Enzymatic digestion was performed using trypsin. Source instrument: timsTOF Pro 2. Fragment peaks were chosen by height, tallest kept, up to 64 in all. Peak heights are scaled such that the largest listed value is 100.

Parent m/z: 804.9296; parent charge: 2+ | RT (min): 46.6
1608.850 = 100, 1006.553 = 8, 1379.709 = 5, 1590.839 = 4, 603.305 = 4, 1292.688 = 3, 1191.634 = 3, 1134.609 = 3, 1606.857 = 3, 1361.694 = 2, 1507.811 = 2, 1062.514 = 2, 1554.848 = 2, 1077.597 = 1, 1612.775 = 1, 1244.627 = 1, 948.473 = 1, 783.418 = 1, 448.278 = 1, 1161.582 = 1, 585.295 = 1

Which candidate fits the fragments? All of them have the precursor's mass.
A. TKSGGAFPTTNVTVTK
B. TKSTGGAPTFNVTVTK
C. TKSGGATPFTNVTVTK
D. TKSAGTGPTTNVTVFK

B: TKSTGGAPTFNVTVTK. How many b and y ions match? 8 for A, 13 for B, 10 for C and 5 for D.

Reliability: 99%
Fragment matches: 448.278 y4, 585.295 b7-H2O, 603.305 b7, 948.473 b10, 1006.553 y9, 1062.514 b11, 1077.597 y10, 1134.609 y11, 1161.582 b12, 1191.634 y12, 1244.627 b13-H2O, 1292.688 y13, 1361.694 b14, 1379.709 y14, 1507.811 y15, 1608.850 precursor